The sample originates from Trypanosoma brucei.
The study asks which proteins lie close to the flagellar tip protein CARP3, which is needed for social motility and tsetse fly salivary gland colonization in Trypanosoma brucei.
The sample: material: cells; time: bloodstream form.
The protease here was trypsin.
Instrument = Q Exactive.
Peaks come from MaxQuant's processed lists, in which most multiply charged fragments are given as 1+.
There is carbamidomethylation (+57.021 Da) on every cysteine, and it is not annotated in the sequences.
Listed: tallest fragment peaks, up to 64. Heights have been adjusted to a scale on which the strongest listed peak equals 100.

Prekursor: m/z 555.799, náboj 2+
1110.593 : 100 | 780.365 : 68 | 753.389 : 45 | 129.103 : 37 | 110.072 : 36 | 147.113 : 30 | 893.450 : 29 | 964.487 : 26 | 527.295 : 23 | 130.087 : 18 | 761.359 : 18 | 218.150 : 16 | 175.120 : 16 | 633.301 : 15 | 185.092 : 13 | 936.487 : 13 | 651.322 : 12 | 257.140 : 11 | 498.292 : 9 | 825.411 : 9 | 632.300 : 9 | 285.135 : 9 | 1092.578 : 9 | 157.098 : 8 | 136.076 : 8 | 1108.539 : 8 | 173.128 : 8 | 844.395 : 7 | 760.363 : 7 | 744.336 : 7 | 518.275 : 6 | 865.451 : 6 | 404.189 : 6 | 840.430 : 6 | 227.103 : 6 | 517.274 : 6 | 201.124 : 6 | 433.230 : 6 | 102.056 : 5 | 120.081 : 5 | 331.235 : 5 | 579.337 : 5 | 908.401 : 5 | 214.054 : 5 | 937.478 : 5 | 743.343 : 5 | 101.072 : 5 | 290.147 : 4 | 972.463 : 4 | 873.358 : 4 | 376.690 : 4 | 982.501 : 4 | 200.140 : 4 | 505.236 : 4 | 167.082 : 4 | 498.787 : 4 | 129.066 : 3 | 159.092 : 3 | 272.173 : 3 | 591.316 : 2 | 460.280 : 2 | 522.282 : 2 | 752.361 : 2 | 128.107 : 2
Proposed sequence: DRLHEELAK (prob. 98%)
PTMs: none
Monoisotopic mass: 1109.5829 Da
Share of listed intensity explained: 54%
Bonds covered: 5 of 8
Observed mass: 1109.583 Da
Residues the ladder does not order: D1-H4
Matched peaks:
1110.593 : 100 = precursor | 780.365 : 68 = b6 | 753.389 : 45 = ? | 129.103 : 37 = y1-H2O | 110.072 : 36 = Imm-H | 147.113 : 30 = y1 | 893.450 : 29 = b7 | 964.487 : 26 = b8 | 527.295 : 23 = ? | 130.087 : 18 = y1-NH3 | 761.359 : 18 = ? | 218.150 : 16 = y2 | 175.120 : 16 = ? | 633.301 : 15 = ? | 185.092 : 13 = ? | 936.487 : 13 = a8 | 651.322 : 12 = b5 | 257.140 : 11 = ? | 498.292 : 9 = ? | 825.411 : 9 = ? | 632.300 : 9 = ? | 285.135 : 9 = ? | 1092.578 : 9 = ? | 157.098 : 8 = ? | 136.076 : 8 = ? | 1108.539 : 8 = ? | 173.128 : 8 = ? | 844.395 : 7 = ? | 760.363 : 7 = ? | 744.336 : 7 = ? | 518.275 : 6 = ? | 865.451 : 6 = a7 | 404.189 : 6 = ? | 840.430 : 6 = ? | 227.103 : 6 = ? | 517.274 : 6 = ? | 201.124 : 6 = y2-NH3 | 433.230 : 6 = ? | 102.056 : 5 = Imm-E | 120.081 : 5 = ? | 331.235 : 5 = y3 | 579.337 : 5 = ? | 908.401 : 5 = ? | 214.054 : 5 = ? | 937.478 : 5 = ? | 743.343 : 5 = ? | 101.072 : 5 = ? | 290.147 : 4 = ? | 972.463 : 4 = ? | 873.358 : 4 = ? | 376.690 : 4 = ? | 982.501 : 4 = ? | 200.140 : 4 = y2-H2O | 505.236 : 4 = ? | 167.082 : 4 = ? | 498.787 : 4 = ? | 129.066 : 3 = ? | 159.092 : 3 = ? | 272.173 : 3 = ? | 591.316 : 2 = ? | 460.280 : 2 = y4 | 522.282 : 2 = b4 | 752.361 : 2 = ? | 128.107 : 2 = ?